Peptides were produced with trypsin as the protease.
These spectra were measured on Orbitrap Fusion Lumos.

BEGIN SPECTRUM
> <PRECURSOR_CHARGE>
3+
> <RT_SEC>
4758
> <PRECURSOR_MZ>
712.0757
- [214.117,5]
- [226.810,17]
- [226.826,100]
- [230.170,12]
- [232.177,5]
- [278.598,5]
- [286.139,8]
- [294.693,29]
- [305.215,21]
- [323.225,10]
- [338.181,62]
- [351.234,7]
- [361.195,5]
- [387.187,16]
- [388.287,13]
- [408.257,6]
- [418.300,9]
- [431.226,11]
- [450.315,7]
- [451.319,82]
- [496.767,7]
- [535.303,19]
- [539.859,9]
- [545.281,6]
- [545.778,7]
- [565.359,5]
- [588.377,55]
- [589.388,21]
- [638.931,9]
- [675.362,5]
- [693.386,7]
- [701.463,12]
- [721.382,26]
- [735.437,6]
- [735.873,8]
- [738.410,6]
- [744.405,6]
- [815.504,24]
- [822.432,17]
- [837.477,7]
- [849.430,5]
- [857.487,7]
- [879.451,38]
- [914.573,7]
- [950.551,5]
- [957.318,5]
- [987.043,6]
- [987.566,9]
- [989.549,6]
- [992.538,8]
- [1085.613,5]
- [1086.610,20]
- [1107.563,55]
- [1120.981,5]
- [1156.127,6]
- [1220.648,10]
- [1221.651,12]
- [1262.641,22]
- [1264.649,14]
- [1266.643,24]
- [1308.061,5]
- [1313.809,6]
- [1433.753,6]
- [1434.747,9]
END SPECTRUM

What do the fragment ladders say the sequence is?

Precursor: m/z 712.0757; charge: 3+; neutral mass: 2133.205 Da.

Here is the y series, read from the C-terminus and starting from water plus a proton (19.018):
y1 451.319: +432.301 = K(+304.21)
y2 588.377: +137.058 = H
y3 701.463: +113.086 = L/I
y4 815.504: +114.041 = N
y5 914.573: +99.069 = V
MH+ - last y ion: 1219.64 = an unassigned stretch

Reading the b ions from the N-terminus, with a proton (1.007) as the start:
b2 535.303: +534.296 = a gap consistent with E + T, after taking off the terminal +304.21
b3 721.382: +186.079 = W
b4 822.432: +101.050 = T
b5 879.451: +57.019 = G
b6 992.538: +113.087 = L/I
b7 1107.563: +115.025 = D
b8 1220.648: +113.085 = L/I
b10 1433.753: +213.105 = a gap consistent with G + R, or N + V
Difference between MH+ less water and the last b ion: 682.45 = an unassigned stretch

What the steps support is {534.296}WTGLDLVNLHK(tmtpro); they leave the rest open. Read L as L or I.

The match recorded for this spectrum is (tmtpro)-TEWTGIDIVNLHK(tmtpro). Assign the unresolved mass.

(tmtpro)-TE accounts for the 534.296 gap (calc. 534.297).
Peptide mass: 2133.208 Da (calculated).

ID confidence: 99%
Fragment matches:
m/z 214.117: VN internal
m/z 286.139: GID internal
m/z 294.693: y2²⁺
m/z 305.215: whole tag
m/z 351.234: y3²⁺
m/z 387.187: TGID internal
m/z 408.257: y4²⁺
m/z 451.319: y1
m/z 535.303: b2
m/z 588.377: y2
m/z 693.386: a3
m/z 701.463: y3
m/z 721.382: b3
m/z 815.504: y4
m/z 822.432: b4
m/z 879.451: b5
m/z 914.573: y5
m/z 992.538: b6
m/z 1107.563: b7
m/z 1220.648: b8
m/z 1221.651: b8+i
m/z 1433.753: b10
m/z 1434.747: b10+i